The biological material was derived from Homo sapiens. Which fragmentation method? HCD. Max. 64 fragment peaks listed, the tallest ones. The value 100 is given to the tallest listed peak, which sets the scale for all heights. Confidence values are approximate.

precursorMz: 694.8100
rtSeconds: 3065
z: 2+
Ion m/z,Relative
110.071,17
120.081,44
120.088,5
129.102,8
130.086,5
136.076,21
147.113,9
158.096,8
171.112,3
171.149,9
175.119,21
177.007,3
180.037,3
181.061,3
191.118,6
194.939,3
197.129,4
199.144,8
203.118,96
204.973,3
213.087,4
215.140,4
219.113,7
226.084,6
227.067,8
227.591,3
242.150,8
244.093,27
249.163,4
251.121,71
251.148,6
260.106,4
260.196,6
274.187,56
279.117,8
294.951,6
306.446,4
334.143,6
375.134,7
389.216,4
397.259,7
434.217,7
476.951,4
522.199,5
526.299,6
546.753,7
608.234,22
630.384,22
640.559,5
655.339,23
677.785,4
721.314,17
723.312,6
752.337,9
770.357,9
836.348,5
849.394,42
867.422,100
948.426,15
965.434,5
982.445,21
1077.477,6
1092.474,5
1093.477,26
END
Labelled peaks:
- 110.071: immonium H
- 120.081: immonium F
- 129.102: y1-H2O
- 130.086: y1-NH3
- 147.113: y1
- 213.087: int DP
- 244.093: int QD
- 251.121: a2
- 260.106: int MQ
- 260.196: y2
- 279.117: b2
- 375.134: int MQD
- 397.259: y3
- 434.217: y7²⁺
- 522.199: b4
- 526.299: y4
- 546.753: y9-H2O²⁺
- 608.234: int PDEEH
- 655.339: y5
- 721.314: int PDEEHL
- 770.357: y6
- 849.394: y7-H2O
- 867.422: y7
- 965.434: y8-NH3
- 982.445: y8
- 1093.477: y9-NH3
First choice: FMQDPDEEHLK
Conf.: near certain, 99%
Modifications: none; Calculated mass: 1387.6078 Da; Precursor error: -1.7 ppm; Intensity explained: 56%; Species: Homo sapiens; Order taken from the database: F1-M2